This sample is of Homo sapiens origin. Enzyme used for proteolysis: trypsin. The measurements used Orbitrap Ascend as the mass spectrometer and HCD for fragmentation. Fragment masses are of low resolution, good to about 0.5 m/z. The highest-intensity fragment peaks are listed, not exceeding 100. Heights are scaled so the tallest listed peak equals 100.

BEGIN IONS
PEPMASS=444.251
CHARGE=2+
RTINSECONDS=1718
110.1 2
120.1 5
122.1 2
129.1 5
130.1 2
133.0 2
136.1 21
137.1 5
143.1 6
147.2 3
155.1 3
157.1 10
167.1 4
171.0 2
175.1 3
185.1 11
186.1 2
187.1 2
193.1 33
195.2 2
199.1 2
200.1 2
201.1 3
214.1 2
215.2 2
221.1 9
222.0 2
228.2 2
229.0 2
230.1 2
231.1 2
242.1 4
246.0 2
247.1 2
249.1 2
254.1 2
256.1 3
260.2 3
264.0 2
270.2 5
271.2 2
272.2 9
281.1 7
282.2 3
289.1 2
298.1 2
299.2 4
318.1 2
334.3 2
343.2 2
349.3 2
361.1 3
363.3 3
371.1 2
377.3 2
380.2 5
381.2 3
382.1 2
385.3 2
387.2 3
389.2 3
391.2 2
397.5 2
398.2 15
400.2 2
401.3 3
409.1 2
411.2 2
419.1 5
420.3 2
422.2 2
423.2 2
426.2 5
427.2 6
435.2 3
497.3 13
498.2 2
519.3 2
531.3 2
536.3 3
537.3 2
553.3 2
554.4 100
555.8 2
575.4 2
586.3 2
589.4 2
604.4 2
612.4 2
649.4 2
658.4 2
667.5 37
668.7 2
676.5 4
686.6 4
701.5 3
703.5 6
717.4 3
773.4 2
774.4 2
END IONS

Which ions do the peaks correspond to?
m/z 185.1: y1
m/z 299.2: y2
m/z 398.2: y3
m/z 497.3: y4
m/z 554.4: y5
m/z 667.5: y6
m/z 221.1: b2
m/z 391.2: b4
m/z 703.5: b7
m/z 167.1: y1-18
m/z 380.2: y3-18
m/z 193.1: a2
m/z 136.1: immonium Y
m/z 498.2: y4 13C

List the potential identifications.
GYIGVVNR[Label:13C(6)15N(4)]
Probability: 0.99
Close rivals: -

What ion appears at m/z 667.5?
The peak at m/z 667.5 comes from y6, that is, the last 6 residues (IGVVNR), charge 1+.

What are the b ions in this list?
b2, b4 and b7.